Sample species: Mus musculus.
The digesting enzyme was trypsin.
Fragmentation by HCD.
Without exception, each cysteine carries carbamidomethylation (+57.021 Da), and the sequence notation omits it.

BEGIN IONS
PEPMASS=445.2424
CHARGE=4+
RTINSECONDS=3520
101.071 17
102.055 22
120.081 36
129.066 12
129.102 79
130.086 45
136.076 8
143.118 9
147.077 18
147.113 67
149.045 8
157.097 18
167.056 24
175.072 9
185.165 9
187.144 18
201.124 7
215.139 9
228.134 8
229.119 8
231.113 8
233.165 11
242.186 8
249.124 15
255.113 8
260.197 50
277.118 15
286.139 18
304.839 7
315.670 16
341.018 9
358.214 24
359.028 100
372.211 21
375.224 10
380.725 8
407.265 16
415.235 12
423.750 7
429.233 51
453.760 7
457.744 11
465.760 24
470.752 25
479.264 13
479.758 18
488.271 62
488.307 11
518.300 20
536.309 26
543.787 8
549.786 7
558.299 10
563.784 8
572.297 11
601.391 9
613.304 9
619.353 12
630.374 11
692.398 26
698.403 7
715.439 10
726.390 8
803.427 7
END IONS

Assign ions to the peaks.
Imm-Q (101.071), a1 (102.055), Imm-F (120.081), y1-H2O (129.102), y1-NH3 (130.086), y1 (147.113), int(GV) (157.097), int(TL-CO) (187.144), int(VE-CO) (201.124), int(TL) (215.139), int(LN) (228.134), int(VE) (229.119), y2-H2O (242.186), int(EF-CO) (249.124), y2 (260.197), int(EF) (277.118), int(GVE) (286.139), b5^2+ (315.670), b6^2+ (372.211), y3 (407.265), b7^2+ (429.233), b8-H2O^2+ (470.752), b8^2+ (479.758), y4-H2O (518.300), y4 (536.309), b9^2+ (543.787), b10-NH3^2+ (563.784), b10^2+ (572.297), b5-NH3 (613.304), y6 (692.398), b6-NH3 (726.390), y7-NH3 (803.427)

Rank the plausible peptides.
1. ERRSTLNTQGVEFLK 0.90